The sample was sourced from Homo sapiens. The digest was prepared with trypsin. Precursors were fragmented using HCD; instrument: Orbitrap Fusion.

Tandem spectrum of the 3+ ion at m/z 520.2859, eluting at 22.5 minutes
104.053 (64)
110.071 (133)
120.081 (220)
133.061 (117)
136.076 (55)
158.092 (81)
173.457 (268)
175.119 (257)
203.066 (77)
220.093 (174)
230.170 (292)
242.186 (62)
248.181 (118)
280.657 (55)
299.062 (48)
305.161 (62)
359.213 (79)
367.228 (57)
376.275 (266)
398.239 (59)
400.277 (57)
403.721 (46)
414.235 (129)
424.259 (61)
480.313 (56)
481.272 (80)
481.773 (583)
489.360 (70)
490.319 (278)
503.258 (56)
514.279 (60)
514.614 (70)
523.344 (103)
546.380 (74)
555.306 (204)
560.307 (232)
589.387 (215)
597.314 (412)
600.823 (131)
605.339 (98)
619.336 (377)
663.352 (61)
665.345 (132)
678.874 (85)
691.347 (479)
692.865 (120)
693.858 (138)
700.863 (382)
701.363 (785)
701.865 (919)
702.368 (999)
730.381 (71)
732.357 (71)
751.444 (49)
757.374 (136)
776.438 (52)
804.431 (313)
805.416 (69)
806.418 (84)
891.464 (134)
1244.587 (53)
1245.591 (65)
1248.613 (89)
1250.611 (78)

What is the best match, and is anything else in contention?
[TMT6plex]-EMK[TMT6plex]DFQFR
P(correct): 99%

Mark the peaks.
- Imm-M, 104.05
- Imm-F, 120.08
- y1-NH3, 158.09
- y1, 175.12
- intact tag, 230.17
- y2-NH3, 305.16
- b1, 359.21
- b3++, 424.26
- b4++, 481.77
- precursor-H2O+++, 514.28
- precursor-NH3+++, 514.61
- b5++, 555.31
- y4, 597.31
- y7++, 600.82
- b6++, 619.34
- b7++, 692.87